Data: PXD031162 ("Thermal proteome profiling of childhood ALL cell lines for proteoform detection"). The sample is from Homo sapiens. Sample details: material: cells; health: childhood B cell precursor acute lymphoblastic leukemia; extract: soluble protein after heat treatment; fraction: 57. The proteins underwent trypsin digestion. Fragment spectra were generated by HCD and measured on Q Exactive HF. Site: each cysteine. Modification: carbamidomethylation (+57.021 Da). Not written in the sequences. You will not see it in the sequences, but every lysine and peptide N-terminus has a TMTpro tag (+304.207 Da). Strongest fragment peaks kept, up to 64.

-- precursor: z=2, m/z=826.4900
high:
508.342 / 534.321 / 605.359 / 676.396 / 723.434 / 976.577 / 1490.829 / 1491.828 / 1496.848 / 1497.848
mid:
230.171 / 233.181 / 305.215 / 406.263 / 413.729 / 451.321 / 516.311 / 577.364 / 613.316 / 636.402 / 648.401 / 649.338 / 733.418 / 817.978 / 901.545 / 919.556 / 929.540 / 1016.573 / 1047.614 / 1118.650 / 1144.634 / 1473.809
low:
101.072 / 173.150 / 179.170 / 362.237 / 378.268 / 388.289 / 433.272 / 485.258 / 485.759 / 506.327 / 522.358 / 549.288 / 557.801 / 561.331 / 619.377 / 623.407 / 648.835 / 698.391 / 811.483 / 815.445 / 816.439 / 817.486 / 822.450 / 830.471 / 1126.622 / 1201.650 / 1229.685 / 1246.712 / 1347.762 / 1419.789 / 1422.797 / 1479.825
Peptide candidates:
1. TQAAGPVSQGK | 0.99
PTMs: only the fixed ones
Molecular formula: C59[13C]14H124N16[15N]4O22
Calculated monoisotopic mass: 1650.9550 Da
Error: +6.3 ppm
Share of listed intensity explained: 61%
Protein: Histone acetyltransferase p300 (EP300, Q09472)
Residues: 1890-1900
Order not shown by the fragments: none
Ions assigned: 676.396 b4, 976.577 y7, 605.359 b3, 723.434 y4, 508.342 y2, 534.321 b2, 733.418 b5, 406.263 b1, 451.321 y1, 919.556 y6, 1047.614 y8, 929.540 b7, 305.215 whole tag, 636.402 y3, 1118.650 y9, 1016.573 b8, 901.545 y6-H2O, 577.364 a3, 1144.634 b9, 817.978 p-NH3++, 648.401 a4, 516.311 b2-H2O, 1229.685 y10-NH3, 1246.712 y10, 817.486 p-H2O++, 1126.622 b9-H2O, 619.377 y3-NH3, 506.327 a2, 378.268 a1, 1201.650 b10, 830.471 b6, 101.072 imm Q